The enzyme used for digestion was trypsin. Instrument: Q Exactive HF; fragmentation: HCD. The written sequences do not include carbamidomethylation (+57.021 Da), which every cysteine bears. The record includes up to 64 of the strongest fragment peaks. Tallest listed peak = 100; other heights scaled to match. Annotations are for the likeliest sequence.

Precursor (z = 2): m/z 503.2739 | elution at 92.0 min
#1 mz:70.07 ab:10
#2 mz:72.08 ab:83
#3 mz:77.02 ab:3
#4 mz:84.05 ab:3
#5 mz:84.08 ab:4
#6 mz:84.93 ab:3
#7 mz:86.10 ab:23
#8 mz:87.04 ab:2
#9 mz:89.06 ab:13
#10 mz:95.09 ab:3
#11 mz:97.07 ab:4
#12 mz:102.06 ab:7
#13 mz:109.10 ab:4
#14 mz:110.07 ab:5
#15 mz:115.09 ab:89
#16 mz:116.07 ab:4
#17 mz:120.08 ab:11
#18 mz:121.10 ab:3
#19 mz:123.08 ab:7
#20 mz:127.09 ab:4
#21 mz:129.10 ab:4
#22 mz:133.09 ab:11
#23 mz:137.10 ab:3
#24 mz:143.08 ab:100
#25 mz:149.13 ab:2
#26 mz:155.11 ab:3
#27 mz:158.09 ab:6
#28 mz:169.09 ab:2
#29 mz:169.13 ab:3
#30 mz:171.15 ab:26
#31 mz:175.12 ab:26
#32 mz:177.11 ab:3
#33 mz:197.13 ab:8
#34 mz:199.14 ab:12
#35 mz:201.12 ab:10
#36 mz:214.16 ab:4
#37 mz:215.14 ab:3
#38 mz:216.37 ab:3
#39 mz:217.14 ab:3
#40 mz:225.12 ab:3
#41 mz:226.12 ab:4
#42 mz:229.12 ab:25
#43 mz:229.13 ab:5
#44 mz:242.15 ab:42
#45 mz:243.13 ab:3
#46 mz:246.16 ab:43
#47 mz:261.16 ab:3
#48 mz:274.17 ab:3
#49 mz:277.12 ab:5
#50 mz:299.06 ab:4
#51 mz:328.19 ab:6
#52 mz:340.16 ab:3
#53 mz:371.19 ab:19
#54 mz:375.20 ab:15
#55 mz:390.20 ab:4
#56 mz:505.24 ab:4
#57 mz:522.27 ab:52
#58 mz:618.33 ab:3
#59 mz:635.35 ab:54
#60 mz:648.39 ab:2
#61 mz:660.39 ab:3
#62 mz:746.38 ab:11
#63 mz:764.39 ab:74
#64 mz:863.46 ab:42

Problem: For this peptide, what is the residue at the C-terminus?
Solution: Arginine, written R.

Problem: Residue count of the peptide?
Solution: It has 8 residues.

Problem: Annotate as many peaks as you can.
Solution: 175.12 y1 +R, 246.16 y2 +A, 375.20 y3 +E, 522.27 y4 +F, 635.35 y5 +L, 764.39 y6 +E, 863.46 y7 +V, 143.08 b1 +(carb)-V, 242.15 b2 +V, 371.19 b3 +E, 158.09 y1-NH3, 229.13 y2-NH3, 505.24 y4-NH3, 618.33 y5-NH3, 746.38 y6-H2O, 115.09 a1, 214.16 a2, 201.12 internal VE-CO, 215.14 internal EL-CO, 225.12 internal EL-H2O, 229.12 internal VE, 243.13 internal EL, 261.16 internal LF, 277.12 internal FE, 390.20 internal ELF, 72.08 imm V, 84.05 imm E-H2O, 86.10 imm L/I, 102.06 imm E, 120.08 imm F

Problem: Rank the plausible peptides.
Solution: (carb)-VVELFEAR 90%

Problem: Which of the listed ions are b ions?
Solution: b1, b2 and b3.